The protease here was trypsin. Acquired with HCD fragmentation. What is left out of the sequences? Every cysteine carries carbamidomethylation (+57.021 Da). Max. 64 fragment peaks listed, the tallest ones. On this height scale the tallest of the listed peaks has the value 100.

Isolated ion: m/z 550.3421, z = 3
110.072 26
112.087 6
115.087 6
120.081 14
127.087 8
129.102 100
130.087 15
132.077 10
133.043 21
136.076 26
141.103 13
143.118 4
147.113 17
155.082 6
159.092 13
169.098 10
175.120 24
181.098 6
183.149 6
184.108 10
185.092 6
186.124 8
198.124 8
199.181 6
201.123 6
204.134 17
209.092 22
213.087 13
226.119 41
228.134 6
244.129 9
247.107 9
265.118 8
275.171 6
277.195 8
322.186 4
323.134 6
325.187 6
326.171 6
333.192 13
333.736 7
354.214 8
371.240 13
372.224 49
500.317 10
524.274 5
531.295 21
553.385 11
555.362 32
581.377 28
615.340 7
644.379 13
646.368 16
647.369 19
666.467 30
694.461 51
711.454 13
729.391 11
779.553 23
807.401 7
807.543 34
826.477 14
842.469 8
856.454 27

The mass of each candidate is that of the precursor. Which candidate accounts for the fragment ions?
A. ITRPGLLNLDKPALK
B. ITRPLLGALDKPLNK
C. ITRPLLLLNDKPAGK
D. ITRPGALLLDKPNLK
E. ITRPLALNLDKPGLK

C - ITRPLLLLNDKPAGK.

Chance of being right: 99%
Matched peaks: y1 = 147.113, y2 = 204.134, y3 = 275.171, y4 = 372.224, y5 = 500.317, y6 = 615.340, y7 = 729.391, y8 = 842.469, b3 = 371.240, b3++ = 186.124, b5 = 581.377, b6 = 694.461, b7 = 807.543, y1-H2O = 129.102, y1-NH3 = 130.087, b3-NH3 = 354.214, a5 = 553.385, a6 = 666.467, a7 = 779.553, internal-PAG = 226.119, immonium R-NH3 = 112.087